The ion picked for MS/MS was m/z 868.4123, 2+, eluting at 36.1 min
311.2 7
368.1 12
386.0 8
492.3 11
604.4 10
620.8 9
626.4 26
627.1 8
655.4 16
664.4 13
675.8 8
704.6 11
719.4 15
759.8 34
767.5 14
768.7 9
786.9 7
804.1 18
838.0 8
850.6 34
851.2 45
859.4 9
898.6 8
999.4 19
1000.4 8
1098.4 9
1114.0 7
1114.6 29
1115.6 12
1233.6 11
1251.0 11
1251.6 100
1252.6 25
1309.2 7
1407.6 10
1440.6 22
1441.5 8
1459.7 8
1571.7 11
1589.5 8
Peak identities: 492.3 -> y4 | 767.5 -> y6 | 898.6 -> y7 | 999.4 -> y8 | 1114.6 -> y9 | 1251.6 -> y10 | 626.4 -> y10 2+ | 675.8 -> y11 2+ | 1407.6 -> y12 | 704.6 -> y12 2+ | 804.1 -> y14 2+ | 386.0 -> b4 | 1589.5 -> b14 | 1233.6 -> y10-H2O | 759.8 -> y13-H2O 2+ | 311.2 -> b3-H2O | 368.1 -> b4-H2O | 604.4 -> b6-H2O | 719.4 -> b7-H2O | 1098.4 -> b10-H2O | 1440.6 -> b13-H2O | 1571.7 -> b14-H2O | 859.4 -> parent-H2O 2+ | 768.7 -> y6 M+1 | 1000.4 -> y8 M+1 | 1115.6 -> y9 M+1 | 1252.6 -> y10 M+1 | 1441.5 -> b13-H2O M+1
Possible peptides:
1. EAQGVHDTMFQTIMK	confident
Modifications: none
Cleavages seen: 10 of 14
Neutral mass: 1734.810 Da

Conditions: Experimental condition: organism: Thraustochytrium sp; strain: ATCC 26185; material: cells; treatment: NaCl 0 g/L. The proteins were cleaved with trypsin. MS/MS fragmentation: CID. Low-resolution MS/MS; allow 0.5 m/z on fragment masses.